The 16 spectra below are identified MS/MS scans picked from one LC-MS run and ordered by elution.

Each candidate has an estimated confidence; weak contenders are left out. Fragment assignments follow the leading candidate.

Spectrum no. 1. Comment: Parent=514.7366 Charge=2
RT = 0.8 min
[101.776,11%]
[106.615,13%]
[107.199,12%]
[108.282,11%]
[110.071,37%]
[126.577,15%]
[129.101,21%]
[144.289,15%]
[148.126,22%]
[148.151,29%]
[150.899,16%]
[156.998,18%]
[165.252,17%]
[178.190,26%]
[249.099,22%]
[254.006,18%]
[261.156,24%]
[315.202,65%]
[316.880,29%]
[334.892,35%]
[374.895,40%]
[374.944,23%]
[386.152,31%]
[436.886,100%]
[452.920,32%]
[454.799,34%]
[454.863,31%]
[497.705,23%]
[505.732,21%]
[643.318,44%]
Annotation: 643.318 -> y6 | 110.071 -> imm H | 386.152 -> b3 | 261.156 -> y2 | 249.099 -> b2 | 505.732 -> precursor-H2O^2 | 129.101 -> y1-H2O
Peptide call: [Gln->pyro-Glu]-QHHSSAHNK [fairly confident, 90%]
Calculated mass: 1027.4584 Da
Precursor error: +0.2 ppm
Cleavages seen: 3 of 8

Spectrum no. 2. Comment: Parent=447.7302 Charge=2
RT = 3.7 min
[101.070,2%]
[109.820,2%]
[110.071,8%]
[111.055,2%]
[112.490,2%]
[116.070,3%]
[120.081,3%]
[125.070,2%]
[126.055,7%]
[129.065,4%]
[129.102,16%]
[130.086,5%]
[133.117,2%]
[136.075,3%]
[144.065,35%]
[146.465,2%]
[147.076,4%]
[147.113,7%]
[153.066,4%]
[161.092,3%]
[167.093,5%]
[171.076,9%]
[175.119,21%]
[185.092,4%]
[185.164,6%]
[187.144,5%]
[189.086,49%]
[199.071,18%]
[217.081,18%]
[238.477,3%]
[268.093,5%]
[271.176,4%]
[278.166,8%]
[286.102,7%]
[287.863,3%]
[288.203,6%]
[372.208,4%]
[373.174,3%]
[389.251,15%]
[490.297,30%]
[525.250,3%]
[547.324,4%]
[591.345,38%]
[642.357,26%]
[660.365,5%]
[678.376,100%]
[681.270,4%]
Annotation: 678.376 -> y6 | 189.086 -> a2 | 591.345 -> y5 | 490.297 -> y4 | 175.119 -> y1 | 199.071 -> b2-H2O | 217.081 -> b2 | 389.251 -> y3 | 286.102 -> b3-H2O | 288.203 -> y2 | 660.365 -> y6-H2O | 271.176 -> y2-NH3
Peptide call: DTSTTTIR [confident, 99%]
Calculated mass: 893.4454 Da
Precursor error: +0.5 ppm
Cleavages seen: 6 of 7

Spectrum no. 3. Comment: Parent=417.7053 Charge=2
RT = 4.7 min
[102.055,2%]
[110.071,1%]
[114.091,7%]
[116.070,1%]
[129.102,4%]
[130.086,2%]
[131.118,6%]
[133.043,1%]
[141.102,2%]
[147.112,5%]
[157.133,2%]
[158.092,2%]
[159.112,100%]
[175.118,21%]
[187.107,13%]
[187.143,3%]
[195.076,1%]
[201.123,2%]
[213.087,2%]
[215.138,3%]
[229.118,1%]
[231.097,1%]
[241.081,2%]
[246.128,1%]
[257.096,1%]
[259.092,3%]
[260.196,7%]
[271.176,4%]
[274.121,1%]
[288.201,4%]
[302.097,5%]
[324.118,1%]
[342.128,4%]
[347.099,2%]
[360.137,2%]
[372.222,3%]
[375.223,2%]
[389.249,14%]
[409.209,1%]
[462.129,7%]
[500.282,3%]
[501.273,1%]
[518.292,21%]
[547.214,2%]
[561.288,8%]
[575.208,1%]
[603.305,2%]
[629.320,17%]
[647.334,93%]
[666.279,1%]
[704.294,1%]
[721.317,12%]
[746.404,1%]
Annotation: 721.317 -> y6 | 561.288 -> y5 | 260.196 -> y2 | 147.112 -> y1 | 129.102 -> y1-H2O | 375.223 -> y3 | 102.055 -> imm E | 547.214 -> a5 | 130.086 -> y1-NH3 | 274.121 -> b2 | 133.043 -> imm C(cam) | 704.294 -> y6-NH3 | 246.128 -> a2 | 575.208 -> b5
Peptide call: LC[Carbamidomethyl]GEDLK [fairly confident, 90%]
Calculated mass: 833.3953 Da
Precursor error: +0.9 ppm
Cleavages seen: 5 of 6

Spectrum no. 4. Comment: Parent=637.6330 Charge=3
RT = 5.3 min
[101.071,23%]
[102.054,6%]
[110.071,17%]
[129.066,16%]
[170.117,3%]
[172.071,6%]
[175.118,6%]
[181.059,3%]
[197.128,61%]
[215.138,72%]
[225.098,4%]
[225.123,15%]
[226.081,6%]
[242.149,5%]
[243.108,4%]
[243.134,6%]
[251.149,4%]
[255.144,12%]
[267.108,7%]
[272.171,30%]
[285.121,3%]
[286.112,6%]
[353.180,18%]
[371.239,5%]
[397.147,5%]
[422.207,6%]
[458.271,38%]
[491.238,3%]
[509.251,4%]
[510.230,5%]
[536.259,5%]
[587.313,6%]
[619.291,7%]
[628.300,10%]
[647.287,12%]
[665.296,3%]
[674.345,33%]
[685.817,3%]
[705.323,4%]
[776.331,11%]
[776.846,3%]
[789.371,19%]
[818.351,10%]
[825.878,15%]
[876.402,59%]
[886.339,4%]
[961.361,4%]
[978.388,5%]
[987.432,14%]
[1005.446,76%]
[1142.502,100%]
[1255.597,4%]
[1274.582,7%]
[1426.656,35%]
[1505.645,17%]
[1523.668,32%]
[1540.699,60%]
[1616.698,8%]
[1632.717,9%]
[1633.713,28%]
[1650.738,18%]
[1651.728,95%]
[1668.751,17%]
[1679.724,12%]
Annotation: 1142.502 -> y10 | 1651.728 -> y15-NH3 | 1005.446 -> y9 | 215.138 -> a2 | 197.128 -> internal VP | 1540.699 -> y14 | 876.402 -> y8 | 458.271 -> y4 | 1426.656 -> y13 | 674.345 -> y6 | 1523.668 -> y14-NH3 | 272.171 -> y2 | 101.071 -> imm Q | 789.371 -> y7 | 353.180 -> b3-H2O | 1650.738 -> y15-H2O | 1668.751 -> y15 | 110.071 -> imm H | 825.878 -> y15-H2O^2 | 225.123 -> b2-H2O | 987.432 -> y9-H2O | 255.144 -> y2-NH3 | 628.300 -> y11^2 | 619.291 -> y11-H2O^2 | 267.108 -> internal HE | 587.313 -> y5 | 102.054 -> a1 | 172.071 -> internal NG | 243.134 -> b2 | 175.118 -> y1 | 286.112 -> internal NGN | 371.239 -> y3 | 242.149 -> internal IQ | 1255.597 -> y11 | 251.149 -> internal LH | 705.323 -> y13-NH3^2 | 243.108 -> internal QN
Peptide call: EIQNGNLHESDSESVPR [confident, 99%]
Calculated mass: 1909.8766 Da
Precursor error: +0.3 ppm
Cleavages seen: 14 of 16

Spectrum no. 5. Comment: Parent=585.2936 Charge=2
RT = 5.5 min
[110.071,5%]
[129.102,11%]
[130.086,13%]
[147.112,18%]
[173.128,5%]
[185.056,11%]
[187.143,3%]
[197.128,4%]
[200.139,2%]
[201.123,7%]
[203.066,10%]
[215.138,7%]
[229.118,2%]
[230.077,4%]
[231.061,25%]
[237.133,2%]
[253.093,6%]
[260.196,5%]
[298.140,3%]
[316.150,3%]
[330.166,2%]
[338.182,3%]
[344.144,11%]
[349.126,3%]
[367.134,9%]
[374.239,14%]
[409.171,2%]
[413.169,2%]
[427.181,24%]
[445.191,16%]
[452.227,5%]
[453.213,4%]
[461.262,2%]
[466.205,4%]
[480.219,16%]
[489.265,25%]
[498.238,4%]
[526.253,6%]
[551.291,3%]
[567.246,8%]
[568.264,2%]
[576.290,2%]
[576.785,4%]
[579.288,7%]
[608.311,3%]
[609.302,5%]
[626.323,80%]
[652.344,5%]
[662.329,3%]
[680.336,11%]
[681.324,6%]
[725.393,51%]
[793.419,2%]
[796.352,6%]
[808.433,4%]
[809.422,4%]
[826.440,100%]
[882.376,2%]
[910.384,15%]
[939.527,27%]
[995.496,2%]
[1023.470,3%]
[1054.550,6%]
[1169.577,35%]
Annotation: 826.440 -> y7 | 626.323 -> y5 | 725.393 -> y6 | 1169.577 -> precursor | 939.527 -> y8 | 489.265 -> y4 | 231.061 -> b2 | 427.181 -> b4-H2O | 147.112 -> y1 | 480.219 -> internal HDNI | 445.191 -> b4 | 910.384 -> b8 | 374.239 -> y3 | 130.086 -> y1-NH3 | 129.102 -> y1-H2O | 344.144 -> b3 | 203.066 -> a2 | 367.134 -> internal HDN | 215.138 -> internal IT | 201.123 -> internal TV | 681.324 -> b6 | 796.352 -> b7 | 253.093 -> internal HD | 1054.550 -> y9 | 526.253 -> b5-H2O | 609.302 -> y5-NH3 | 110.071 -> imm H | 173.128 -> internal TV-CO | 260.196 -> y2 | 197.128 -> internal IT-H2O | 576.785 -> precursor-NH3^2 | 808.433 -> y7-H2O | 230.077 -> internal DN | 466.205 -> internal VHDN | 316.150 -> a3 | 338.182 -> internal TVH | 608.311 -> y5-H2O | 1023.470 -> b9 | 187.143 -> internal IT-CO | 330.166 -> internal DIT | 576.290 -> precursor-H2O^2 | 461.262 -> y8-H2O^2 | 237.133 -> internal VH | 229.118 -> internal DI
Peptide call: DDITVHDNIK [confident, 99%]
Calculated mass: 1168.5724 Da
Precursor error: +0.2 ppm
Cleavages seen: 9 of 9

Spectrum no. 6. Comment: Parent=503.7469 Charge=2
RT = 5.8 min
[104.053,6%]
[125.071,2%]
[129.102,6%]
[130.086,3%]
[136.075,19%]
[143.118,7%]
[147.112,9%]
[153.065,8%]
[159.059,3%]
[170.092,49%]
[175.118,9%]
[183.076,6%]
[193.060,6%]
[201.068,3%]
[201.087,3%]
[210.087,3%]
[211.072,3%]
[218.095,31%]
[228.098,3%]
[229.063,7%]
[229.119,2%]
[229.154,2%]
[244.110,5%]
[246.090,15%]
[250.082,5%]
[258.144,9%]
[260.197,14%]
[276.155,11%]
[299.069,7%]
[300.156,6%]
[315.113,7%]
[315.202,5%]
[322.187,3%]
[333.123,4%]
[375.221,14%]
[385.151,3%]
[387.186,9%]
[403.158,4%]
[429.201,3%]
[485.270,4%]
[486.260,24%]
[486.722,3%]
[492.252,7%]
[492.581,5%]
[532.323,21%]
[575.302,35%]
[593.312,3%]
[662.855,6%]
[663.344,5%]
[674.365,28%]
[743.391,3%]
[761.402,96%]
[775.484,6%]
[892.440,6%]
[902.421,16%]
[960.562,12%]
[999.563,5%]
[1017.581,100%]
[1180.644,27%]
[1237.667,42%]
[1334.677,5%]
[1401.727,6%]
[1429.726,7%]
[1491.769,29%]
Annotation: 761.402 -> y7 | 575.302 -> y5 | 218.095 -> a2 | 674.365 -> y6 | 486.260 -> y4-H2O | 246.090 -> b2 | 375.221 -> y3 | 276.155 -> y2 | 258.144 -> y2-H2O | 387.186 -> internal SVAE | 147.112 -> y1 | 315.113 -> b3-H2O | 229.063 -> b2-NH3 | 892.440 -> y8 | 129.102 -> y1-H2O | 104.053 -> imm M | 300.156 -> internal VAE | 333.123 -> b3 | 130.086 -> y1-NH3 | 743.391 -> y7-H2O
Peptide call: NMSVAEVEK [confident, 99%]
Calculated mass: 1005.4801 Da
Precursor error: -0.8 ppm
Cleavages seen: 7 of 8

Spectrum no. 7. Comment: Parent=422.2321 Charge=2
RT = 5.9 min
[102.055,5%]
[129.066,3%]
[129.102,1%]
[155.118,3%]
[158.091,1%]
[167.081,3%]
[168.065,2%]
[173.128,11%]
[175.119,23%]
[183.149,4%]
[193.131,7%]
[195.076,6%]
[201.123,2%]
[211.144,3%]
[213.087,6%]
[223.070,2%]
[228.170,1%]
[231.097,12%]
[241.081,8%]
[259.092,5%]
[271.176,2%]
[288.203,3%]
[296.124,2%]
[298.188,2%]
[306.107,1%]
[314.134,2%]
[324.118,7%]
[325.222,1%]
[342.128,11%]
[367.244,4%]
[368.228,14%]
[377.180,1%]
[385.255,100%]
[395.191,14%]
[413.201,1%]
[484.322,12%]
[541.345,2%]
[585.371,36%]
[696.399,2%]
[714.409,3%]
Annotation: 385.255 -> y3 | 585.371 -> y5 | 175.119 -> y1 | 368.228 -> y3-NH3 | 484.322 -> y4 | 231.097 -> a2 | 342.128 -> b3-H2O | 173.128 -> internal TV-CO | 241.081 -> b2-H2O | 102.055 -> a1 | 259.092 -> b2 | 183.149 -> internal PL-CO | 367.244 -> y3-H2O | 288.203 -> y2 | 211.144 -> internal PL | 714.409 -> y6 | 271.176 -> y2-NH3 | 696.399 -> y6-H2O | 201.123 -> internal TV | 158.091 -> y1-NH3
Peptide call: EETVPLR [confident, 99%]
Calculated mass: 842.4498 Da
Precursor error: -0.2 ppm
Cleavages seen: 6 of 6

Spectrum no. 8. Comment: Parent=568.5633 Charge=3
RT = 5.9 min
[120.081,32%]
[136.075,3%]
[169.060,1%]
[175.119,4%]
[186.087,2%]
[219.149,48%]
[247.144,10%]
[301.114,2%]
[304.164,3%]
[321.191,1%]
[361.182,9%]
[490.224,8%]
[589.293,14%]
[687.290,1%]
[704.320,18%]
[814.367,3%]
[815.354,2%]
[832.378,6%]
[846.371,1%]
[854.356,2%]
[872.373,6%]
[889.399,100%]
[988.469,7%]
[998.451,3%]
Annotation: 120.081 -> imm F | 175.119 -> y1 | 304.164 -> y2 | 136.075 -> imm Y | 846.371 -> y6
Peptide call: YENGC[Carbamidomethyl]AYFHEEER [fairly confident, 90%]
Calculated mass: 1702.6682 Da
Precursor error: -0.1 ppm
Cleavages seen: 3 of 12

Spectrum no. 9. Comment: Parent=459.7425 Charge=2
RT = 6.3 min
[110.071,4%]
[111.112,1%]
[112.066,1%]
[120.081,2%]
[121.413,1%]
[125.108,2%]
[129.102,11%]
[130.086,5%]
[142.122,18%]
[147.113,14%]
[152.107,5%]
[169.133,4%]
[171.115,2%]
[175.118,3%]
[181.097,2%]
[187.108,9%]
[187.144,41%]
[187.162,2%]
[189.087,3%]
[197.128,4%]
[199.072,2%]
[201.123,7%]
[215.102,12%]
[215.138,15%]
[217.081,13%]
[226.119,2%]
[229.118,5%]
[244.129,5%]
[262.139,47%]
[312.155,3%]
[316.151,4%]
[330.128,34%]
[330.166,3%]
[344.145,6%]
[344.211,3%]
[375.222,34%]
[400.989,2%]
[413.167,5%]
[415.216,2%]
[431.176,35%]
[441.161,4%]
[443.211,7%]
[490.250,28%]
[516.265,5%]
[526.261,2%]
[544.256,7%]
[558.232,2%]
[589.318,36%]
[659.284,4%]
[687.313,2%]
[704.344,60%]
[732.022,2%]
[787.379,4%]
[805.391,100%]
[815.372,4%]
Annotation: 805.391 -> y7 | 704.344 -> y6 | 262.139 -> y2 | 187.144 -> a2 | 589.318 -> y5 | 431.176 -> internal TDVD | 375.222 -> y3 | 330.128 -> internal DVD | 490.250 -> y4 | 215.138 -> b2 | 147.113 -> y1 | 217.081 -> internal TD | 215.102 -> internal DV | 129.102 -> y1-H2O | 187.108 -> internal DV-CO | 544.256 -> b5 | 443.211 -> internal DVDI | 201.123 -> internal DI-CO | 344.145 -> internal DID | 516.265 -> a5 | 130.086 -> y1-NH3 | 229.118 -> internal DI | 244.129 -> y2-H2O | 316.151 -> internal TDV | 197.128 -> b2-H2O | 787.379 -> y7-H2O | 189.087 -> internal TD-CO | 312.155 -> b3-H2O | 330.166 -> b3 | 687.313 -> y6-NH3 | 199.072 -> internal TD-H2O
Peptide call: ITDVDIDK [confident, 99%]
Calculated mass: 917.4706 Da
Precursor error: -0.1 ppm
Cleavages seen: 7 of 7

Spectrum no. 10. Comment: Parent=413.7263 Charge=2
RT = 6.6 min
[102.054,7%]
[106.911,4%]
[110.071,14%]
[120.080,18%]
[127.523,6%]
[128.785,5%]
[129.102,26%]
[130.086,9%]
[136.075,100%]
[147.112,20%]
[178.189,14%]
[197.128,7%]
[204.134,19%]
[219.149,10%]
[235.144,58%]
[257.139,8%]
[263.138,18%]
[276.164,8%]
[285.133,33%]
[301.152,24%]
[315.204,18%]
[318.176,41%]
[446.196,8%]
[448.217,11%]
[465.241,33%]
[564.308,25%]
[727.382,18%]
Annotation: 136.075 -> imm Y | 235.144 -> a2 | 318.176 -> y3 | 465.241 -> y4 | 129.102 -> y1-H2O | 564.308 -> y5 | 301.152 -> y3-NH3 | 147.112 -> y1 | 204.134 -> y2 | 120.080 -> imm F | 263.138 -> b2 | 727.382 -> y6 | 448.217 -> y4-NH3 | 130.086 -> y1-NH3
Peptide call: VYVFNGK [confident, 99%]
Calculated mass: 825.4385 Da
Precursor error: -0.5 ppm
Cleavages seen: 6 of 6

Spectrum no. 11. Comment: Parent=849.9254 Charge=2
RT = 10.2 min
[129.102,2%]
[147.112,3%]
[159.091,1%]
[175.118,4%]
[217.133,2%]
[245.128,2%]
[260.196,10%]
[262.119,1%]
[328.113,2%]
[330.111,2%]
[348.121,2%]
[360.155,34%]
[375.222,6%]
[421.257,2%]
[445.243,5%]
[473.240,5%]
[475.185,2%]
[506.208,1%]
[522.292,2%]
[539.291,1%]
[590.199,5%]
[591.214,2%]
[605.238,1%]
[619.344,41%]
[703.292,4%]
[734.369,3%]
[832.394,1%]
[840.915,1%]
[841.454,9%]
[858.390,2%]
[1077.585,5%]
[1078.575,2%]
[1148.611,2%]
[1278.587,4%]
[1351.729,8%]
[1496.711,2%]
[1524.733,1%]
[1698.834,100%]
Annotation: 1698.834 -> precursor | 841.454 -> y7 | 1351.729 -> y11 | 1077.585 -> y9-NH3 | 175.118 -> y1 | 1278.587 -> b11 | 1148.611 -> y10-NH3 | 421.257 -> y3 | 858.390 -> b7 | 348.121 -> b3 | 330.111 -> b3-H2O | 840.915 -> precursor-H2O^2 | 159.091 -> imm W | 605.238 -> b5 | 539.291 -> y9-NH3^2 | 1524.733 -> b13
Peptide call: MSEWAPRPPPEFVR [fairly confident, 90%]
Calculated mass: 1697.8348 Da
Precursor error: +0.9 ppm
Cleavages seen: 5 of 13

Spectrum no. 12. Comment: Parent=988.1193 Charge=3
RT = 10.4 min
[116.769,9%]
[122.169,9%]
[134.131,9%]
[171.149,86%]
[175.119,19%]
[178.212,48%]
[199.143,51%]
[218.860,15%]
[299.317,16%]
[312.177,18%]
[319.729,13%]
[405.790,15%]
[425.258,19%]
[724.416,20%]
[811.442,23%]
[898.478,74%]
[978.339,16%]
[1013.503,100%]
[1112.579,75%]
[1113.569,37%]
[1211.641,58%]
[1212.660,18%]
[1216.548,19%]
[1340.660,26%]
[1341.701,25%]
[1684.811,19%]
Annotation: 1013.503 -> y9 | 171.149 -> a2 | 1112.579 -> y10 | 898.478 -> y8 | 1211.641 -> y11 | 199.143 -> b2 | 1340.660 -> y12 | 811.442 -> y7 | 724.416 -> y6 | 175.119 -> y1 | 425.258 -> y3 | 312.177 -> y2
Peptide call: VVEDDSSENSSESGSLEVVDSSGEIIHR [fairly confident, 90%]
Calculated mass: 2961.3323 Da
Precursor error: +1.3 ppm
Cleavages seen: 11 of 27

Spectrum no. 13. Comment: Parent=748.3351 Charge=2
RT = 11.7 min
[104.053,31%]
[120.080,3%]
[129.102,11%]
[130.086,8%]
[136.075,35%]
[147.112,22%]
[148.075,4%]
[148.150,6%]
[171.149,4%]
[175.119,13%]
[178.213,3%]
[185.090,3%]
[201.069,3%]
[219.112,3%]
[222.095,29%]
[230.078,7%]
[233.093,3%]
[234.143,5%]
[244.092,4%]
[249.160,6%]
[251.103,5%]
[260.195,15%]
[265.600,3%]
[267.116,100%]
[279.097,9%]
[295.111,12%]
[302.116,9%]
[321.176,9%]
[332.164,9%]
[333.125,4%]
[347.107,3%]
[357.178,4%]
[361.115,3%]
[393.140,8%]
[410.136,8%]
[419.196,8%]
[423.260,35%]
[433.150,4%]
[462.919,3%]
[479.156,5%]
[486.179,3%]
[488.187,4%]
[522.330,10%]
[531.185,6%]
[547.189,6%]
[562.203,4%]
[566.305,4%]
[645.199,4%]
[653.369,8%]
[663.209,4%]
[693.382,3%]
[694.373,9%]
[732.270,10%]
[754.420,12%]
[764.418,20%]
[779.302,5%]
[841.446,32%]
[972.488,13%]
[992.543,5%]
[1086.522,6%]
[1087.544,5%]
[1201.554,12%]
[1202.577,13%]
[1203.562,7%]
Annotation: 267.116 -> a2 | 423.260 -> y3 | 136.075 -> imm Y | 841.446 -> y7 | 104.053 -> imm M | 147.112 -> y1 | 260.195 -> y2 | 972.488 -> y8 | 754.420 -> y6 | 295.111 -> b2 | 1201.554 -> y10 | 129.102 -> y1-H2O | 522.330 -> y4 | 279.097 -> internal YD | 332.164 -> internal TMV | 130.086 -> y1-NH3 | 419.196 -> internal STMV | 653.369 -> y5 | 410.136 -> b3 | 393.140 -> internal YDN | 230.078 -> internal DN | 1086.522 -> y9 | 251.103 -> internal YD-CO | 333.125 -> internal NMS | 233.093 -> internal TM | 361.115 -> internal DNM
Peptide call: MYDNMSTMVYIK [confident, 99%]
Calculated mass: 1494.6557 Da
Precursor error: -0.0 ppm
Cleavages seen: 10 of 11

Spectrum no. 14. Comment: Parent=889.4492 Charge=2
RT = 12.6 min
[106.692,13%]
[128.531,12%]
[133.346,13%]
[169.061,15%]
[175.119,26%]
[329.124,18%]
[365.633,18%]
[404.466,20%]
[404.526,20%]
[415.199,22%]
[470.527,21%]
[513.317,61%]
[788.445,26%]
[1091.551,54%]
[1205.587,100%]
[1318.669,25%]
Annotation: 1205.587 -> y10 | 513.317 -> y4 | 1091.551 -> y9 | 788.445 -> y6 | 175.119 -> y1 | 1318.669 -> y11 | 329.124 -> b3-H2O
Peptide call: QMSLLNSSEFQPQIR [fairly confident, 90%]
Calculated mass: 1776.8829 Da
Precursor error: +0.6 ppm
Cleavages seen: 6 of 14

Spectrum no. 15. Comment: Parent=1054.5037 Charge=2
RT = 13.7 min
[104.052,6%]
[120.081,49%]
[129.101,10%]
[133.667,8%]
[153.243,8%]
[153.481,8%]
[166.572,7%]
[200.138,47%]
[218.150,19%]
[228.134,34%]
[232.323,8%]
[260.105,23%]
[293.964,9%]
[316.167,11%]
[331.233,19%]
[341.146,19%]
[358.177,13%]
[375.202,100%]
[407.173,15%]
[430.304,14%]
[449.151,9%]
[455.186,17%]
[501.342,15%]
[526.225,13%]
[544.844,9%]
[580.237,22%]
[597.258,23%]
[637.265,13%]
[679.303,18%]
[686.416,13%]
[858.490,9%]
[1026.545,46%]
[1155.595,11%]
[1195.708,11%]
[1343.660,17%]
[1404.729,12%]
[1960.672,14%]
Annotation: 375.202 -> b3 | 120.081 -> imm F | 200.138 -> a2 | 1026.545 -> y10 | 228.134 -> b2 | 597.258 -> internal PNENAA | 260.105 -> internal MQ | 331.233 -> y3 | 341.146 -> internal EPN | 218.150 -> y2 | 1343.660 -> y13 | 455.186 -> internal PNEN | 407.173 -> internal FMQ | 501.342 -> y5 | 430.304 -> y4 | 686.416 -> y7 | 526.225 -> internal PNENA | 358.177 -> b3-NH3 | 1155.595 -> y11 | 129.101 -> y1-H2O | 449.151 -> internal MGME | 104.052 -> imm M
Peptide call: NLFMQMGMEPNENAAVIAK [confident, 99%]
Calculated mass: 2106.9901 Da
Precursor error: +1.3 ppm
Cleavages seen: 10 of 18

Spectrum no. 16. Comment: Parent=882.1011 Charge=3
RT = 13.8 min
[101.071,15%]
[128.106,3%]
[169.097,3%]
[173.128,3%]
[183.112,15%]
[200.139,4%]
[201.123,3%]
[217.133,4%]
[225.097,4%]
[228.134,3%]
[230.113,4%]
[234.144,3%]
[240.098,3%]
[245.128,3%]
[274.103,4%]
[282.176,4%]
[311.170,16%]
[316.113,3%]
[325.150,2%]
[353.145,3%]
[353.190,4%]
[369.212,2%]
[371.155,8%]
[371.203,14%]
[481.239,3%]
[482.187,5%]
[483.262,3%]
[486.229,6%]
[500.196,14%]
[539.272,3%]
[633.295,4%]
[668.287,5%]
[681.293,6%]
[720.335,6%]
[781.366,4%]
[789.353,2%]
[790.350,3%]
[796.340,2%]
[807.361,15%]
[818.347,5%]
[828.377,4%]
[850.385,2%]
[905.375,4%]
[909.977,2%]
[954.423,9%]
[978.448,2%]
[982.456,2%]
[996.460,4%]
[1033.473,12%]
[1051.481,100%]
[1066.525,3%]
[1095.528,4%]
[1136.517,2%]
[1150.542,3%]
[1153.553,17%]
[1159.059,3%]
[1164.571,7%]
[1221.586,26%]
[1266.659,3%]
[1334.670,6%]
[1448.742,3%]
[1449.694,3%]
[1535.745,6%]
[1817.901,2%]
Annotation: 1051.481 -> y9 | 1221.586 -> y11 | 311.170 -> b3-H2O | 807.361 -> y7 | 101.071 -> imm Q | 183.112 -> b2-H2O | 500.196 -> internal PSGEE | 371.203 -> y3 | 1033.473 -> y9-H2O | 954.423 -> y8 | 371.155 -> internal PSGE | 1164.571 -> y10 | 1334.670 -> y12 | 720.335 -> y6 | 1535.745 -> y14 | 486.229 -> y4 | 633.295 -> y5 | 996.460 -> b10 | 217.133 -> internal PF-CO | 353.190 -> y3-H2O | 200.139 -> internal NL-CO | 828.377 -> b8 | 274.103 -> internal SGE | 225.097 -> internal HS | 230.113 -> internal TQ | 201.123 -> b2 | 245.128 -> internal PF | 234.144 -> y2 | 169.097 -> internal PA | 173.128 -> a2 | 1066.525 -> y20^2 | 316.113 -> internal GEE | 228.134 -> internal NL | 789.353 -> y7-H2O | 369.212 -> internal PALS | 978.448 -> b10-H2O
Peptide call: VTQPSGEEPALSNLGLPFSSFDHSK [confident, 99%]
Calculated mass: 2643.2817 Da
Precursor error: -0.1 ppm
Cleavages seen: 16 of 24

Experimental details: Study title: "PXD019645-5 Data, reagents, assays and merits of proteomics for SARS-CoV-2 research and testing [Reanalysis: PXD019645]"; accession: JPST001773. The peptides result from digestion with trypsin. Data were collected on Orbitrap Fusion Lumos.